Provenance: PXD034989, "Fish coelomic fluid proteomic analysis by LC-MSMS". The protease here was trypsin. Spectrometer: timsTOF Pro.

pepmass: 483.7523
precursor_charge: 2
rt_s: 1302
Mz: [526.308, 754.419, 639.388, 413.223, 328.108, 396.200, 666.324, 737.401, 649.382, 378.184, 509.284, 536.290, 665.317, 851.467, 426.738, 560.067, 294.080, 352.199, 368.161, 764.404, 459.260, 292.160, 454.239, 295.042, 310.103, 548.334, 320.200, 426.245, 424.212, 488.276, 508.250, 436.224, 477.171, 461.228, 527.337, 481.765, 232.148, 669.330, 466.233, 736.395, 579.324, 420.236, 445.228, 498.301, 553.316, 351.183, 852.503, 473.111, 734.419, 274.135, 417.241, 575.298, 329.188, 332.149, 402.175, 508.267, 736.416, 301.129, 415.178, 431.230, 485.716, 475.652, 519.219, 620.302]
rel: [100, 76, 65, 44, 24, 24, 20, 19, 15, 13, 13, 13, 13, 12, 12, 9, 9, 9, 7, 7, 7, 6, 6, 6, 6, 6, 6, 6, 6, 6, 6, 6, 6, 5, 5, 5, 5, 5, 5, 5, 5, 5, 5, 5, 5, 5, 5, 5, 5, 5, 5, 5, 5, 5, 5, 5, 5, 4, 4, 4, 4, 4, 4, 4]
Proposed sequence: DPDILHTR [very high]
Theoretical neutral mass: 965.4930 Da; Intensity explained: 57%; Backbone bonds with an ion: 5 of 7; Protein match: Complement C3 (LOC115177199, A0A674DTC4); Position in protein: 440-447; Neutral mass: 965.490 Da; Order taken from the database: H6-R8
Ions assigned: b3-H2O+ at 310.10 | y5++ at 320.20 | b3+ at 328.11 | internal-LHT at 352.20 | y3-NH3+ at 396.20 | y3+ at 413.22 | y7-H2O++ at 417.24 | y7++ at 426.25 | y4-NH3+ at 509.28 | y4+ at 526.31 | y5+ at 639.39 | y6-H2O+ at 736.42 | y6-NH3+ at 737.40 | y6+ at 754.42 | y7+ at 851.47